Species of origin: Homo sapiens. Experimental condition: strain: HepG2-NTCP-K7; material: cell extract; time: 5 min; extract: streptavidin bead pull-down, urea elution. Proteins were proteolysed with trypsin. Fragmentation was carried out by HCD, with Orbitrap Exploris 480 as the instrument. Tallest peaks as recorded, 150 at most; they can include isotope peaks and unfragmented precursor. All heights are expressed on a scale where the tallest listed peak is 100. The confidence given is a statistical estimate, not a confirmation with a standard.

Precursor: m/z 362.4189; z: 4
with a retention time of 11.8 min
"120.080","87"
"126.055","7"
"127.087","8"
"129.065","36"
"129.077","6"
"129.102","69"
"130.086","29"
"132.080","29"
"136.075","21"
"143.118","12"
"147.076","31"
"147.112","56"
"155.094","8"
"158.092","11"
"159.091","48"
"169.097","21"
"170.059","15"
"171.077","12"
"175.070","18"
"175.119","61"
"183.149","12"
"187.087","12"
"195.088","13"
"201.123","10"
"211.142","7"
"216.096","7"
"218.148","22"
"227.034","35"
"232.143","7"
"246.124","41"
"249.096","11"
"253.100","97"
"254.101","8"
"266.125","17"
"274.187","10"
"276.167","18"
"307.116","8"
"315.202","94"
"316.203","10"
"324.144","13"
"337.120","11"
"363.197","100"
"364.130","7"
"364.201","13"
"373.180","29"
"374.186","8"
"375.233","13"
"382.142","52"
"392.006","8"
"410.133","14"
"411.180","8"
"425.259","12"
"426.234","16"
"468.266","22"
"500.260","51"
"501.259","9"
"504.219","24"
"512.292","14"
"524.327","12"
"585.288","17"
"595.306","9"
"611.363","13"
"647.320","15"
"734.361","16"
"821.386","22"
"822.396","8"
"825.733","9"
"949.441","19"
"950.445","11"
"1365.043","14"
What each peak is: y1 +R (175.119); y2 +T (276.167); y4 +HS (500.260); y5 +F (647.320); y6 +S (734.361); y7 +S (821.386); y8 +Q (949.441); b2 +SS (175.070); y1-NH3 (158.092); a2 (147.076); F immonium (120.080); W immonium (159.091); y4 iso1 (501.259); y7 iso1 (822.396); y8 iso1 (950.445)
Call: SSWHQSSFHSTR (0.99)
Modified residues: none
Formula: C62H87N21O20
Calculated mass: 1445.6436 Da
Explained intensity: 26%
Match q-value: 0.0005
From protein: Plakophilin-2 (PKP2, Q99959)
Protein positions: 288-299
Measured neutral mass: 1445.646 Da